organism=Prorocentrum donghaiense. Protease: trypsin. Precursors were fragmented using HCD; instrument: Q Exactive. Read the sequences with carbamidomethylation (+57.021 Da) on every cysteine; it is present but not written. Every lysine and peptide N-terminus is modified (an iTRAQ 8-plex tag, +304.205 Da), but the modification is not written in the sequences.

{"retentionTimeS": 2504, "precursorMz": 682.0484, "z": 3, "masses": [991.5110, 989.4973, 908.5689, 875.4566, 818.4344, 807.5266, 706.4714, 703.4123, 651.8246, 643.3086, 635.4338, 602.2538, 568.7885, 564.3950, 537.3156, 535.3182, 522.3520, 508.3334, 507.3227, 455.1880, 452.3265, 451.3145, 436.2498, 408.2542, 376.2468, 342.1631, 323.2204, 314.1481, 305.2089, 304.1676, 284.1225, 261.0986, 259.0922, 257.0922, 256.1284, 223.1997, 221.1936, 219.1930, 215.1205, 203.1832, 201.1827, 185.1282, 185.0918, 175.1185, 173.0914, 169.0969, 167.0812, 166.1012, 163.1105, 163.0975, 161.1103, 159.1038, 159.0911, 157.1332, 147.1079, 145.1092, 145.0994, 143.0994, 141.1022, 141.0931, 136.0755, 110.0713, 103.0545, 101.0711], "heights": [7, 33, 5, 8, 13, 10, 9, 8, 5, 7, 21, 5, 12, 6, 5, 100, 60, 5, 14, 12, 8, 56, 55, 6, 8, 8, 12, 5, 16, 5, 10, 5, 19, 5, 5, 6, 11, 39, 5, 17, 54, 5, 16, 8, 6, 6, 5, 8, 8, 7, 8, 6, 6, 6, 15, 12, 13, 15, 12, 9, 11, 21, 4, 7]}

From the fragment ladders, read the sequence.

Converting the precursor at m/z 682.0484 (3+) to neutral mass gives 2043.123 Da.

y-ion ladder, read starting at the C-terminus, from H2O plus a proton (19.018):
y1 451.3145: +432.2967 = K(+304.21)
y2 522.3520: +71.0375 = A
y3 635.4338: +113.0818 = L/I
y4 706.4714: +71.0376 = A
y5 807.5266: +101.0552 = T
y6 908.5689: +101.0423 = T
Spacing between the final y ion and MH+: 1135.56 = a stretch that the mass alone does not identify

b ions: N-terminus first, starting mass one proton (1.007):
b1 436.2498: +435.2425 = M with the terminal +304.21
b2 535.3182: +99.0684 = V
b4 703.4123: +168.0941 = possibly A + P (order not shown)
b5 818.4344: +115.0221 = D
b6 875.4566: +57.0222 = G
b7 989.4973: +114.0407 = N

Between the cleavages of b 989.4973 and y 908.5689, by the precursor mass: 147.07 = F

That gives MV[168.0941]DGNFTTALAK; these steps do not settle the rest. L is written for L/I.

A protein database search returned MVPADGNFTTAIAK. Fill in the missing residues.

- PA: calculated 168.090, observed 168.0941
The peptide's calculated mass is 2043.128 Da.

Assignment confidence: confident, 99%
Peaks accounted for:
535.3182 b2
522.3520 y2
451.3145 y1
436.2498 b1
989.4973 b7
635.4338 y3
305.2089 intact tag
507.3227 a2
818.4344 b5
455.1880 int PADGN
141.1022 int PA-CO
807.5266 y5
284.1225 int PAD
706.4714 y4
703.4123 b4
875.4566 b6
169.0969 int PA
408.2542 a1
157.1332 int AI-CO
173.0914 int TA
185.1282 int AI
908.5689 y6
602.2538 int PADGNF